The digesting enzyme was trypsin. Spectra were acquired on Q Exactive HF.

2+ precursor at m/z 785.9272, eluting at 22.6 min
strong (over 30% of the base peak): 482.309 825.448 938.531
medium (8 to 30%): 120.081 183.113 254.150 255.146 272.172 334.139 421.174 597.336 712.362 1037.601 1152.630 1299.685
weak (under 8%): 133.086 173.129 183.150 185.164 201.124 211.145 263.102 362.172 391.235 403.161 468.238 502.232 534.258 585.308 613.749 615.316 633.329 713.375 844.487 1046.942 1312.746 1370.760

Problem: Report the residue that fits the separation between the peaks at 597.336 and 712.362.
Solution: A gap of 115.026 fits aspartate (D), residue mass 115.027.

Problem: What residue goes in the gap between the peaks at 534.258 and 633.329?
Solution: The peaks are 99.071 apart, matching valine (V) with residue mass 99.068.

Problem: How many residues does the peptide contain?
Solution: The peptide is 14 residues long.

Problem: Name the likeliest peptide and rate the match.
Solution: LSAFDVILDDPIPR (99%)

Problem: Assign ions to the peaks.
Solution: [(272.172, "y2"), (482.309, "y4"), (597.336, "y5"), (712.362, "y6"), (825.448, "y7"), (938.531, "y8"), (1037.601, "y9"), (1152.630, "y10"), (201.124, "b2"), (534.258, "b5"), (633.329, "b6"), (1299.685, "b12"), (255.146, "y2-NH3"), (183.113, "b2-H2O"), (254.150, "b3-H2O"), (615.316, "b6-H2O"), (173.129, "a2"), (183.150, "internal PI-CO"), (211.145, "internal PI"), (263.102, "internal FD"), (334.139, "internal AFD"), (362.172, "internal FDV"), (421.174, "internal SAFD"), (120.081, "imm. F")]